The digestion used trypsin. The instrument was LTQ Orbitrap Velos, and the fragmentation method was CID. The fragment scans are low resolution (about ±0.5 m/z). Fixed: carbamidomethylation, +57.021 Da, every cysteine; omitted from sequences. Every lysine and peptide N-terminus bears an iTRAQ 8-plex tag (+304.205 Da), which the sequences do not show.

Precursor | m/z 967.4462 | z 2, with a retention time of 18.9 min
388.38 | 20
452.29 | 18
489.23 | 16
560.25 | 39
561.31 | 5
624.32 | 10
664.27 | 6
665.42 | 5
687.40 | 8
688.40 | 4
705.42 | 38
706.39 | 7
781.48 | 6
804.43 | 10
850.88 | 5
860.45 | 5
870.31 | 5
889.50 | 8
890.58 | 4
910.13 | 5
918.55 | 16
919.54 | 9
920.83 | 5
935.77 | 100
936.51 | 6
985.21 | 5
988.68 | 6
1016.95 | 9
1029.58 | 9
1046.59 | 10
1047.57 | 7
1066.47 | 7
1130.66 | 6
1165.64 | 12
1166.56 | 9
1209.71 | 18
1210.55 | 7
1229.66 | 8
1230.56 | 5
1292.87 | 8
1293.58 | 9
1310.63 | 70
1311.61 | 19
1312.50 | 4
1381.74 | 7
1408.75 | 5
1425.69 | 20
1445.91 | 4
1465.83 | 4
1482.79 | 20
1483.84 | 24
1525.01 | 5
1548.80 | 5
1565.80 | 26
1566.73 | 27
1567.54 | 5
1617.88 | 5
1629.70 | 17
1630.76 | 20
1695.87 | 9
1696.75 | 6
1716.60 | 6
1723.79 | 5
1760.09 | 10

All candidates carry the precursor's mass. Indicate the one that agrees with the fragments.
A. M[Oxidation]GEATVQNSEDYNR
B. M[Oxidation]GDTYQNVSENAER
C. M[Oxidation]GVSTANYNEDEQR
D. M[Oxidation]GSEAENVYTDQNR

Selected: B, M[Oxidation]GDTYQNVSENAER.

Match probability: 99%
Peak identities: y4 at 489.23, y6 at 705.42, y7 at 804.43, y8 at 918.55, y9 at 1046.59, y10 at 1209.71, y11 at 1310.63, y12 at 1425.69, y13 at 1482.79, b1 at 452.29, b3 at 624.32, b7 at 1130.66, b8 at 1229.66, b10 at 1445.91, b12 at 1630.76, y6-H2O at 687.40, y9-NH3 at 1029.58, y11-NH3 at 1293.58, y12-NH3 at 1408.75, b5-H2O at 870.31, a5 at 860.45, a6 at 988.68, y6 iso1 at 706.39, y8 iso1 at 919.54, y9 iso1 at 1047.57, y10 iso1 at 1210.55, b8 iso1 at 1230.56, y11 iso1 at 1311.61